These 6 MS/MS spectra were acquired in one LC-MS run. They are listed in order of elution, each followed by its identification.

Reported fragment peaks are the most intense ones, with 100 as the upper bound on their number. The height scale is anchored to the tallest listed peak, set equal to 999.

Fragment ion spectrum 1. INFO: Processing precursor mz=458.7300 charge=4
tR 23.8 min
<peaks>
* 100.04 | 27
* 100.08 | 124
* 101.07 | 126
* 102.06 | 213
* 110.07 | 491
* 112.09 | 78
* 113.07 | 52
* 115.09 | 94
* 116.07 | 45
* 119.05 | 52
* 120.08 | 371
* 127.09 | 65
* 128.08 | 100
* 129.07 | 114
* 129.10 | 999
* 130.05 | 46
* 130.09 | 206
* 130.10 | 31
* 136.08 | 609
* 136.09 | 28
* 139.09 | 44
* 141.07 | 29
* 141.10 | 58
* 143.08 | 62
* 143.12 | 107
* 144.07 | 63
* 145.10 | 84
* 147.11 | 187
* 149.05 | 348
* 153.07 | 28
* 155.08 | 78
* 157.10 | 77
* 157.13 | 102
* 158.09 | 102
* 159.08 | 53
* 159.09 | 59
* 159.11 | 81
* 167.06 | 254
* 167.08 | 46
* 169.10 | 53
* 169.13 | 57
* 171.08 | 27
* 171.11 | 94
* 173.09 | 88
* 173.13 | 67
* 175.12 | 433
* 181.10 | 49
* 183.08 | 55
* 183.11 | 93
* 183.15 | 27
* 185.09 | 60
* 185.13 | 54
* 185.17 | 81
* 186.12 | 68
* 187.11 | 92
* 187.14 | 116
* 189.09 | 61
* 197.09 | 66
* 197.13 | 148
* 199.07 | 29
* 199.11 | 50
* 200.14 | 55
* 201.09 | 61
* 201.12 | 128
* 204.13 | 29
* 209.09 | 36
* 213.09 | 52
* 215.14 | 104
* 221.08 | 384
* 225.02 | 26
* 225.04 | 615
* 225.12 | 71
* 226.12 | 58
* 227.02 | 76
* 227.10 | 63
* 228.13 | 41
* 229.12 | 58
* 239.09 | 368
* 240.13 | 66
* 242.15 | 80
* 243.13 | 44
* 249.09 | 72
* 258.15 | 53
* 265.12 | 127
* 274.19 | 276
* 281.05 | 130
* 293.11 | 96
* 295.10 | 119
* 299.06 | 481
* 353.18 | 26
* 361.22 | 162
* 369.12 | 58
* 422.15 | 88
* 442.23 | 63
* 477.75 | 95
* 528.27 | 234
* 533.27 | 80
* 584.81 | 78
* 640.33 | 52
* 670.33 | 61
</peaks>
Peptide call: YEELQ[+0.9840]ITAGRHGDSVR
Estimated confidence: fairly high, 90%
Other contenders: YEELQITAGRHGDSVR selected as M+1, very low, 10%
Deamidation and a 13C precursor both add about 1 Da.
Assignments under the best match: 102.06 is imm(E); 110.07 is imm(H); 112.09 is imm(R-NH3); 136.08 is imm(Y); 158.09 is y1-NH3+; 175.12 is y1+; 265.12 is a2+; 274.19 is y2+; 293.11 is b2+; 361.22 is y3+; 422.15 is b3+; 442.23 is y8++; 477.75 is y9++; 528.27 is y10++; 533.27 is y5+; 584.81 is y11++; 640.33 is y12-H2O++; 670.33 is y6+

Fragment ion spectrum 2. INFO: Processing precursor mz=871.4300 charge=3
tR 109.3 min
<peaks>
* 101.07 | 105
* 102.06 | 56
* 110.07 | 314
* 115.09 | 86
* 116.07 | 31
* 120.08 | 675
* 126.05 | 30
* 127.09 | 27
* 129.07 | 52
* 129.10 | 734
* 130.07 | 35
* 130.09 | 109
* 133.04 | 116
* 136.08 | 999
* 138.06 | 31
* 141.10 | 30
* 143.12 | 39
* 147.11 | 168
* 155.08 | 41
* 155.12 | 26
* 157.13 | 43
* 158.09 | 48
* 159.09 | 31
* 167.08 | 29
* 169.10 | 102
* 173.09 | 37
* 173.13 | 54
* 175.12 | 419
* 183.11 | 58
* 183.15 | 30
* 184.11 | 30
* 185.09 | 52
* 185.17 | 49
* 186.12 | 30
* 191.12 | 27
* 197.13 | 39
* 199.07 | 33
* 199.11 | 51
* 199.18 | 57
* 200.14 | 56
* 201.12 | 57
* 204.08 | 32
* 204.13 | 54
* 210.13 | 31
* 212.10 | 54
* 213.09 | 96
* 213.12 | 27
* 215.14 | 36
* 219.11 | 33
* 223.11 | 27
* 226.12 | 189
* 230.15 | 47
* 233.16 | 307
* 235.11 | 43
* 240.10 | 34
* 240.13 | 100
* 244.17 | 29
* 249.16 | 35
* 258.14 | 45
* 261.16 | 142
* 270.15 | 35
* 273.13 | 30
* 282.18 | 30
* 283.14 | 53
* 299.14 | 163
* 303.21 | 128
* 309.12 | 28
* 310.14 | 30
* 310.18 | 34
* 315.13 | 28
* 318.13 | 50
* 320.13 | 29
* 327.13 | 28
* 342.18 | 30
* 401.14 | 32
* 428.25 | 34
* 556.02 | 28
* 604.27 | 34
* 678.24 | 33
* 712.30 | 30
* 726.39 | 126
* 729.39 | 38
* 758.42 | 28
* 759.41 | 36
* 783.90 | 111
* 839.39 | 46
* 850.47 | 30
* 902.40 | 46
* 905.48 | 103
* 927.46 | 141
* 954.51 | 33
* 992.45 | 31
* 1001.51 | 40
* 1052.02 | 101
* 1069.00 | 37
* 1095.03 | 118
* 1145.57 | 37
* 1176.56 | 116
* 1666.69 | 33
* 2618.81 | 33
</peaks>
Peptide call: LFYSTFATDDRKEGMTAFVEKR
Estimated confidence: fairly high, 90%
Other contenders: none
Assignments: 102.06 is imm(E); 120.08 is imm(F); 136.08 is imm(Y); 158.09 is y1-NH3+; 175.12 is y1+; 233.16 is a2+; 261.16 is b2+; 303.21 is y2+; 726.39 is y12++; 783.90 is y13++; 850.47 is y7+; 927.46 is y16++; 1095.03 is y19++; 1176.56 is y20++

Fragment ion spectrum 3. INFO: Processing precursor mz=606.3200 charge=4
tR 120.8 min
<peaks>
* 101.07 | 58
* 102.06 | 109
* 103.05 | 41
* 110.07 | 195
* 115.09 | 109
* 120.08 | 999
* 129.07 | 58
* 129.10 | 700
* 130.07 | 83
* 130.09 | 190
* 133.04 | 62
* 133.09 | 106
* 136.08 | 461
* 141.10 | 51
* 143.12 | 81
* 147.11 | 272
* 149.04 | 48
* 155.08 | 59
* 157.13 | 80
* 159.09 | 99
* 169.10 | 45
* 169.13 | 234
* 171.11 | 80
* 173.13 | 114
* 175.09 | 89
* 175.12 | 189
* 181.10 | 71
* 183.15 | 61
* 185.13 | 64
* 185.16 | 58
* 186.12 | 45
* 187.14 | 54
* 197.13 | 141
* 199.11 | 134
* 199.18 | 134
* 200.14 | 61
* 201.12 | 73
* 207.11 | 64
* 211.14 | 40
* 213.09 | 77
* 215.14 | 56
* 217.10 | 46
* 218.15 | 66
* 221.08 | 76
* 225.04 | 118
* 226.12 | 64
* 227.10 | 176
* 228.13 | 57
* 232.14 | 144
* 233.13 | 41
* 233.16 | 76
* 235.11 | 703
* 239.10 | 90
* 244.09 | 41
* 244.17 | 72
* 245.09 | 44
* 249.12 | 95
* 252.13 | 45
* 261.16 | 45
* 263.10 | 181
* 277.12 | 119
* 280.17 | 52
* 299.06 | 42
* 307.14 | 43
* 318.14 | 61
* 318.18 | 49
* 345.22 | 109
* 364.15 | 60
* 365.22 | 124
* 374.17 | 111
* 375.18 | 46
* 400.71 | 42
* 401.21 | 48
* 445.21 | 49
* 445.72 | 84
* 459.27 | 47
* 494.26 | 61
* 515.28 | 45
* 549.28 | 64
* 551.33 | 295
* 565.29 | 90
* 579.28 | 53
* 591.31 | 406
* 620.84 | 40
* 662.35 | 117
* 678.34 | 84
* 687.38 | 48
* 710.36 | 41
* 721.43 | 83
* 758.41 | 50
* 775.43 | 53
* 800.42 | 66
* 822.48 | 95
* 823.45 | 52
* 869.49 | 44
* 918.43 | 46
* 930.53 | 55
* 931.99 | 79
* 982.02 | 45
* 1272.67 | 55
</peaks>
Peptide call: DFTPVC[+57.0215]TTELGRAAKLAPEFAK
Estimated confidence: fairly high, 90%
Other contenders: none
Assignments: 102.06 is imm(E); 120.08 is imm(F); 129.10 is y1-H2O+; 130.09 is y1-NH3+; 133.04 is imm(C(cam)); 147.11 is y1+; 200.14 is y2-H2O+; 201.12 is y2-NH3+; 218.15 is y2+; 235.11 is a2+; 245.09 is b2-H2O+; 263.10 is b2+; 364.15 is b3+; 365.22 is y3+; 374.17 is internal PEF; 445.21 is internal APEF; 494.26 is y4+; 591.31 is y5+; 662.35 is y6+; 758.41 is y7-NH3+; 931.99 is y17++

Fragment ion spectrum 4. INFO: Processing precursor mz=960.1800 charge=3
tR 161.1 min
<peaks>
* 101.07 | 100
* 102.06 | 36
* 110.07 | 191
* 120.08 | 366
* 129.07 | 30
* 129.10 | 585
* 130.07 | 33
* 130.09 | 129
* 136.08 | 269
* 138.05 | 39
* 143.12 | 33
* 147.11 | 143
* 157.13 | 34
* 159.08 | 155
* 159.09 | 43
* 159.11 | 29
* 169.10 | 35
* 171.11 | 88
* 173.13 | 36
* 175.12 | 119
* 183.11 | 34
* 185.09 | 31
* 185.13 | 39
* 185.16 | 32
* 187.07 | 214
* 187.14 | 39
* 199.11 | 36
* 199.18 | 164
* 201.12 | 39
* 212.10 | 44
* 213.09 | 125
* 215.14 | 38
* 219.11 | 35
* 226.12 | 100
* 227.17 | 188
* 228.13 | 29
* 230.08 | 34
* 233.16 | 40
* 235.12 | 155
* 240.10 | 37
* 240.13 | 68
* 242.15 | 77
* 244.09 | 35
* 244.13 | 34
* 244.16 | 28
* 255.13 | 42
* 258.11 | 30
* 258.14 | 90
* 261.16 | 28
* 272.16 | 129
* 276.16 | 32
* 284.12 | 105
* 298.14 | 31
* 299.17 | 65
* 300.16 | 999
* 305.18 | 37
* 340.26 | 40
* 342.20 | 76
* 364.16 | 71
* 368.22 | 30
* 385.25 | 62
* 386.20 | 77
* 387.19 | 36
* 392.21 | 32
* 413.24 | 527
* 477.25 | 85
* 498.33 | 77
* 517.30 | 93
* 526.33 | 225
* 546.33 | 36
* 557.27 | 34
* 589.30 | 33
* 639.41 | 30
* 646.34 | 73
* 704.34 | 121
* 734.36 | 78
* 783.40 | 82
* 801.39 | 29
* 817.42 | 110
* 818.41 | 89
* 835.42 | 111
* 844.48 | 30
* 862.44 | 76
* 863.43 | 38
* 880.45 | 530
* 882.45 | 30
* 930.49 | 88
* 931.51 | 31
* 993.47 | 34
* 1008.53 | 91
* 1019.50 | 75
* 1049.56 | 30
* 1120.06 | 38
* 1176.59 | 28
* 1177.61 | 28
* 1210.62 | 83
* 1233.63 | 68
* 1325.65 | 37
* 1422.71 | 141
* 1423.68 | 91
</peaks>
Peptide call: DAIILIFANKQDLPDAMKPHEIQEK selected as M+1
Estimated confidence: fairly high, 90%
Other contenders: none
Assignments: 101.07 is imm(Q); 102.06 is imm(E); 110.07 is imm(H); 120.08 is imm(F); 129.10 is y1-H2O+; 130.07 is y2-NH3++; 130.09 is y1-NH3+; 147.11 is y1+; 157.13 is internal AI-CO; 159.08 is a2+; 185.09 is internal PD-CO; 185.13 is internal AI; 187.07 is b2+; 199.18 is internal II-CO; 213.09 is internal PD; 219.11 is internal FA; 227.17 is internal II; 233.16 is internal IF-CO; 235.12 is internal PH; 240.10 is internal QE-H2O; 242.15 is internal IQ; 244.09 is internal QD; 258.11 is internal QE; 258.14 is y2-H2O+; 261.16 is internal IF; 272.16 is a3+; 276.16 is y2+; 284.12 is internal PDA; 300.16 is b3+; 340.26 is internal IIL; 364.16 is internal PHE; 385.25 is a4+; 386.20 is y3-H2O+; 387.19 is y3-NH3+; 392.21 is y6++; 413.24 is b4+; 477.25 is internal PHEI; 498.33 is a5+; 517.30 is y4+; 526.33 is b5+; 639.41 is b6+; 646.34 is y5+; 783.40 is y6+; 862.44 is y7-H2O+; 863.43 is y7-NH3+; 880.45 is y7+; 1008.53 is y8+; 1120.06 is y19++; 1176.59 is y20++; 1210.62 is y10+; 1325.65 is y11+; 1422.71 is y12+

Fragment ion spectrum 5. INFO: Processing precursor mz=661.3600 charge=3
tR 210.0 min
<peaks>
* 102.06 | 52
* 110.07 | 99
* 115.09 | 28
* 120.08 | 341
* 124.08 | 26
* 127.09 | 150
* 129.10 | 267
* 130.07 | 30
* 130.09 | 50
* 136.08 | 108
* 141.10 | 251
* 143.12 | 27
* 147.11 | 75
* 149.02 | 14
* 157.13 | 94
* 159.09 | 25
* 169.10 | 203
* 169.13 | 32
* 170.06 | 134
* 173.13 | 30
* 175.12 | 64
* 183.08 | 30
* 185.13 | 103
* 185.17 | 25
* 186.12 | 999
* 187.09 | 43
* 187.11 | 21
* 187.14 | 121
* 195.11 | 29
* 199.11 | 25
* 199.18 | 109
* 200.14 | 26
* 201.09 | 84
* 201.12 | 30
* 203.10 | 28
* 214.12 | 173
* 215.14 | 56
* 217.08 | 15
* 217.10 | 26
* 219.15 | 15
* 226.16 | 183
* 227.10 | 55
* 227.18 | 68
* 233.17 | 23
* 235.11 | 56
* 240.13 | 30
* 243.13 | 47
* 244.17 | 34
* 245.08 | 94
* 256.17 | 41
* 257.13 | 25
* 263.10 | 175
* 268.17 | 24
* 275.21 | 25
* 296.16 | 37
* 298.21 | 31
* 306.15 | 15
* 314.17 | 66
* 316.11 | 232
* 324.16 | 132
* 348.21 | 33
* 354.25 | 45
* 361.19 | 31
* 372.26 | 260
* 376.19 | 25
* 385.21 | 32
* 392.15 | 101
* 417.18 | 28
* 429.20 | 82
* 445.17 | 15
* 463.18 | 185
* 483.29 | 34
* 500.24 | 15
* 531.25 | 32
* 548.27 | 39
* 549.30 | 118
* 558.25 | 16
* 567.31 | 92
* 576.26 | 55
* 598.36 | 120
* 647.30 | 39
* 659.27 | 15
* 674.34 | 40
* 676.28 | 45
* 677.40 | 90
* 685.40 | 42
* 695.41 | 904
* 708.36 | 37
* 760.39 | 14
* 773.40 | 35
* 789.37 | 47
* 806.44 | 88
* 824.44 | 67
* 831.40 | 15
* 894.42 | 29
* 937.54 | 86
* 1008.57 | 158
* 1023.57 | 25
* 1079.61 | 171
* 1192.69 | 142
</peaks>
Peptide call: NVFDEAILAALEPPEPKK selected as M+1
Estimated confidence: fairly high, 90%
Other contenders: none
Assignments: 102.06 is imm(E); 120.08 is imm(F); 129.10 is y1-H2O+; 130.09 is y1-NH3+; 147.11 is y1+; 157.13 is internal AI-CO; 183.08 is internal EA-H2O; 185.13 is internal AI; 186.12 is a2+; 195.11 is internal PP; 199.11 is internal EP-CO; 199.18 is internal IL-CO; 201.09 is internal EA; 214.12 is b2+; 215.14 is internal LE-CO; 217.08 is internal DE-CO; 226.16 is internal PK; 227.10 is internal EP; 227.18 is internal IL; 235.11 is internal FD-CO; 243.13 is internal LE; 245.08 is internal DE; 256.17 is internal LAA; 263.10 is internal FD; 275.21 is y2+; 296.16 is internal EAI-H2O; 298.21 is internal AIL; 306.15 is internal EPP-H2O; 314.17 is internal EAI; 316.11 is internal DEA; 324.16 is internal EPP; 348.21 is y6++; 354.25 is y3-H2O+; 361.19 is b3+; 372.26 is y3+; 385.21 is internal AALE; 392.15 is internal FDE; 429.20 is internal DEAI; 463.18 is internal FDEA; 483.29 is y4-H2O+; 549.30 is internal PPEPK; 598.36 is y5+; 659.27 is b6-NH3+; 677.40 is y6-H2O+; 695.41 is y6+; 789.37 is b7+; 806.44 is y7-H2O+; 824.44 is y7+; 937.54 is y8+; 1008.57 is y9+; 1079.61 is y10+; 1192.69 is y11+

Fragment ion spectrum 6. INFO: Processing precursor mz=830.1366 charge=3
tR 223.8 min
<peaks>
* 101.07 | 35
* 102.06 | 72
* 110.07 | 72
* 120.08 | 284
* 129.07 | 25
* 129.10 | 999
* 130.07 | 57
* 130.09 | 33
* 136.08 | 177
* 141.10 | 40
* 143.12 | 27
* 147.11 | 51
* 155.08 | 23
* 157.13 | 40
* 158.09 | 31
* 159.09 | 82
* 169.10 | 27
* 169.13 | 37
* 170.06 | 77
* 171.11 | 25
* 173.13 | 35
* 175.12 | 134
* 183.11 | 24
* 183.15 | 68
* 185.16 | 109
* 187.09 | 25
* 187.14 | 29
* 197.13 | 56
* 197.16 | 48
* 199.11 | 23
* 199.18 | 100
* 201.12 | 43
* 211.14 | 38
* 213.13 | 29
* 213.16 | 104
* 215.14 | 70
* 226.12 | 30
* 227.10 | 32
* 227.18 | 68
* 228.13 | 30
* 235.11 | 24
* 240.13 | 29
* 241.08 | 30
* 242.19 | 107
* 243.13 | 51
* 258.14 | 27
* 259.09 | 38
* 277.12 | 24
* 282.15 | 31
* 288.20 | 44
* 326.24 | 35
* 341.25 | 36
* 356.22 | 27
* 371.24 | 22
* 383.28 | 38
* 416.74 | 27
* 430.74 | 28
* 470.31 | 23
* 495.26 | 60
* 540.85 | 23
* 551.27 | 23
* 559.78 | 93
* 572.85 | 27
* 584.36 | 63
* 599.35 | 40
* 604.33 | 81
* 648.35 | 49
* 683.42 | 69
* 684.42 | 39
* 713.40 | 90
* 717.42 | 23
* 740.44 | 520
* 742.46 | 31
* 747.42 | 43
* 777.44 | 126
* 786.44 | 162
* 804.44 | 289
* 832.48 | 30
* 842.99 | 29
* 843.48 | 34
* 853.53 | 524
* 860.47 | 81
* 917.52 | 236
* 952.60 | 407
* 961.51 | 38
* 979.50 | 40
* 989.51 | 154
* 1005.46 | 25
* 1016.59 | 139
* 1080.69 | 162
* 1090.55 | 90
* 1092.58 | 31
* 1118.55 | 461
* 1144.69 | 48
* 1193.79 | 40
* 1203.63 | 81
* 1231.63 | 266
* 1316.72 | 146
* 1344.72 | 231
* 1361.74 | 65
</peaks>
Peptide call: IIRSENFEELLKVLGVNVM[+15.9949]LR
Estimated confidence: high, 99%
Other contenders: none
Assignments: 102.06 is imm(E); 120.08 is imm(F); 158.09 is y1-NH3+; 175.12 is y1+; 199.18 is a2+; 227.18 is b2+; 288.20 is y2+; 341.25 is internal LKV; 371.24 is y3-CH4SO+; 383.28 is b3+; 430.74 is b7++; 470.31 is b4+; 495.26 is b8++; 540.85 is y10-CH4SO++; 551.27 is b9-NH3++; 559.78 is b9++; 572.85 is y10++; 584.36 is y5-CH4SO+; 599.35 is b5+; 648.35 is y5+; 683.42 is y6-CH4SO+; 713.40 is b6+; 740.44 is y7-CH4SO+; 747.42 is y6+; 777.44 is b13-H2O++; 786.44 is b13++; 804.44 is y7+; 842.99 is b14++; 843.48 is b14++ isotope; 853.53 is y8-CH4SO+; 860.47 is b7+; 917.52 is y8+; 952.60 is y9-CH4SO+; 961.51 is a8+; 989.51 is b8+; 1016.59 is y9+; 1080.69 is y10-CH4SO+; 1090.55 is a9+; 1092.58 is b19-NH3++; 1118.55 is b9+; 1144.69 is y10+; 1203.63 is a10+; 1231.63 is b10+; 1316.72 is a11+; 1344.72 is b11+

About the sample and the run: The biological material was derived from Homo sapiens. Recorded for this sample: material: primary fibroblasts; treatment: untreated control; extract: cytoplasmic fraction; method: LC-MS/MS data-dependent, Q Exactive, label-free. Digested with trypsin. Fragmentation: HCD.